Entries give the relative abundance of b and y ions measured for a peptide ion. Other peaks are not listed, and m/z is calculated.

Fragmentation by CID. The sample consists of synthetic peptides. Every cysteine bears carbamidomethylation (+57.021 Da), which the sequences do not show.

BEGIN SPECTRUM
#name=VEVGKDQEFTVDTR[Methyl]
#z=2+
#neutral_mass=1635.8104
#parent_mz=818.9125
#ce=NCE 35
 m/z (Th)    Height assignment
  290.182        88        y2
  328.187         3        b3
  385.208         2        b4
  405.209         4        y3
  441.222         1     y7 2+
  504.278         8        y4
  505.251         3     y8 2+
  513.303         7        b5
  605.325        19        y5
  616.812         2    b11 2+
  626.812        11    y10 2+
  628.330        23        b6
  655.323        42    y11 2+
  704.857       100    y12 2+
  724.849         5    b13 2+
  752.394        36        y6
  756.389         8        b7
  769.378        11    y13 2+
  881.436        19        y7
  885.431        23        b8
 1009.495        34        y8
 1032.500        15        b9
 1124.522        72        y9
 1133.547         5       b10
 1232.616         8       b11
 1252.617         3       y10
 1309.638         8       y11
 1347.643        91       b12
 1408.707         3       y12
 1448.690         1       b13
END SPECTRUM

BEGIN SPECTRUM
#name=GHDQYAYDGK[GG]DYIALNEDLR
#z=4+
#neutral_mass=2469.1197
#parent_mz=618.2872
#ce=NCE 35
 m/z (Th)    Height assignment
  288.203        18        y2
  301.122         1     b5 2+
  323.661        10     y5 2+
  336.640        13     b6 2+
  380.203        21     y6 2+
  403.230        20        y3
  415.722        17     y7 2+
  417.179         2    b10 3+
  418.172        18     b7 2+
  438.173         2        b4
  455.522         2    b11 3+
  472.264         6     y8 2+
  475.686        15     b8 2+
  488.588         1    y11 3+
  504.196         3     b9 2+
  507.595         2    y12 3+
  509.876         8    b12 3+
  532.273        36        y4
  545.937         6    y13 3+
  547.571        34    b13 3+
  553.796         1     y9 2+
  571.250        92    b14 3+
  600.292        23    y14 3+
  601.237        13        b5
  608.944        15    b15 3+
  611.309         1    y10 2+
  625.265         2    b10 2+
  646.315       100        y5
  646.959        36    b16 3+
  672.274        27        b6
  678.325         1    y16 3+
  682.779         9    b11 2+
  689.973        32    b17 3+
  721.011         1    y17 3+
  728.315         4    b18 3+
  732.378         7    y11 2+
  759.400        29        y6
  760.889        22    y12 2+
  764.310        53    b12 2+
  766.010         7    b19 3+
  805.040         2    y19 3+
  818.402        21    y13 2+
  820.852        55    b13 2+
  830.437        26        y7
  835.337        11        b7
  856.371        83    b14 2+
  899.934        26    y14 2+
  912.913        34    b15 2+
  935.453         2    y15 2+
  950.364         4        b8
  969.934         3    b16 2+
END SPECTRUM

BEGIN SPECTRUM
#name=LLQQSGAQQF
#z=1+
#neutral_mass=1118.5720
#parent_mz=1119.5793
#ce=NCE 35
 m/z (Th)    Height assignment
  355.234         3        b3
  422.203         7        y3
  483.293         3        b4
  493.241         2        y4
  550.262         8        y5
  570.325        21        b5
  627.346         9        b6
  637.294        30        y6
  698.383        49        b7
  765.353        27        y7
  826.442        58        b8
  893.411        39        y8
  954.500       100        b9
END SPECTRUM